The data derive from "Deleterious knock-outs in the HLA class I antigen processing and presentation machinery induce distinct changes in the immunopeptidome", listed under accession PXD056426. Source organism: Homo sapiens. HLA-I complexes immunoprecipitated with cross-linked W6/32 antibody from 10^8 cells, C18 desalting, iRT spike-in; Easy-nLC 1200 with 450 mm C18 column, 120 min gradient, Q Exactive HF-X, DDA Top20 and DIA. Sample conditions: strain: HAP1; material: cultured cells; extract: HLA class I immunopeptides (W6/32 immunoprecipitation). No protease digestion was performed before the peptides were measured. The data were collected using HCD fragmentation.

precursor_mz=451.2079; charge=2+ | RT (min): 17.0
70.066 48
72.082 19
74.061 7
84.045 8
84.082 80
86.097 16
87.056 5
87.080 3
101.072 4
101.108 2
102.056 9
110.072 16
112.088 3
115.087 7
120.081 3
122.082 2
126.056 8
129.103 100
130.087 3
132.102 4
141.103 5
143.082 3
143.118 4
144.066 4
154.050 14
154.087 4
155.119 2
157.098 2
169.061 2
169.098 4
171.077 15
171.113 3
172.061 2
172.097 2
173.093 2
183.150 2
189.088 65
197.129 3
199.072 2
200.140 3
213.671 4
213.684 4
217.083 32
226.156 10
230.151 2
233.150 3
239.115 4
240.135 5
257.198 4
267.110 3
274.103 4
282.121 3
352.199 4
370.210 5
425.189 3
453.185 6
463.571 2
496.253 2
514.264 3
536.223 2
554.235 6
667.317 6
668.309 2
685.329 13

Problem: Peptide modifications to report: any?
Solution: Nope.

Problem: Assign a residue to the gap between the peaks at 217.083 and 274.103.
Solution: The gap equals 57.020 and corresponds to glycine (G), which has a residue mass of 57.021.

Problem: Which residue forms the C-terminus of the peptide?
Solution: Leucine or isoleucine, written L/I.

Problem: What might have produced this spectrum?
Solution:
#1 SEGNGSHTI (confidence 99%)

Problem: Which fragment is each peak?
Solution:
132.102: y1
233.150: y2
370.210: y3
514.264: y5
685.329: y7
217.083: b2
274.103: b3
352.199: y3-18
496.253: y5-18
667.317: y7-18
668.309: y7-17
199.072: b2-18
189.088: a2
282.121: internal GSH
74.061: T immonium
84.045: E-18 immonium
86.097: L/I immonium
87.056: N immonium
102.056: E immonium
110.072: H immonium

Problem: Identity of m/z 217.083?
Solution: The peak at m/z 217.083 belongs to b2, i.e. the first 2 residues (SE), charge 1+.

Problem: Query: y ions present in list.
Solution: y1, y2, y3, y5 and y7.